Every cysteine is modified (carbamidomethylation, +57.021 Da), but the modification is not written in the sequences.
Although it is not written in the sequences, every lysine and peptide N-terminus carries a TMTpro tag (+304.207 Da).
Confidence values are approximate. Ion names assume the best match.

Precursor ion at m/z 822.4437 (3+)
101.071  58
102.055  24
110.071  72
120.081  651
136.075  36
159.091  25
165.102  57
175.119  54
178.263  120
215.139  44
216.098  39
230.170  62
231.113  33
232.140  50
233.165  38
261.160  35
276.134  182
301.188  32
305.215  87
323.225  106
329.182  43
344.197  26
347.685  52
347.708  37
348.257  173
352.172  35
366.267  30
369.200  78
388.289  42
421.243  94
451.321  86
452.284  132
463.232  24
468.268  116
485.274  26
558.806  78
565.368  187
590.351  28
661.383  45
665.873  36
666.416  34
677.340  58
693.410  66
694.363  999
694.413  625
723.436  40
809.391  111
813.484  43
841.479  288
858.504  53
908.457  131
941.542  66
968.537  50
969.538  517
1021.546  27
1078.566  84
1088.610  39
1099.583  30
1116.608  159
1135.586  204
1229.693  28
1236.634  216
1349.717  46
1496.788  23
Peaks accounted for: 175.119 y1 | 232.140 y2 | 369.200 y3 | 468.268 y4 | 694.363 y6 | 347.685 y6²⁺ | 809.391 y7 | 908.457 y8 | 1021.546 y9 | 1078.566 y10 | 1135.586 y11 | 1236.634 y12 | 1349.717 y13 | 1496.788 y14 | 452.284 b1 | 565.368 b2 | 694.413 b3 | 841.479 b4 | 969.538 b5 | 1116.608 b6 | 1229.693 b7 | 352.172 y3-NH3 | 677.340 y6-NH3 | 1099.583 b6-NH3 | 666.416 a3 | 813.484 a4 | 941.542 a5 | 1088.610 a6 | 215.139 internal LT | 216.098 internal TGG | 233.165 internal FL-CO | 261.160 internal FL | 276.134 internal FQ | 329.182 internal LTGG | 463.232 internal PEVH | 101.071 imm(Q) | 102.055 imm(E) | 110.071 imm(H) | 120.081 imm(F) | 305.215 intact tag
Sequences that fit:
#1 FLEFQFLTGGLVDPEVHGR, almost certain
Modifications: only the fixed ones
Chemical formula: C109[13C]7H174N26[15N]2O31
Share of listed intensity explained: 81%
Residues the ladder does not order: P14-E15

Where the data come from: Organism(s): Mus musculus. The peptides result from digestion with trypsin. Fragmentation was carried out by HCD, with Orbitrap Fusion Lumos as the instrument.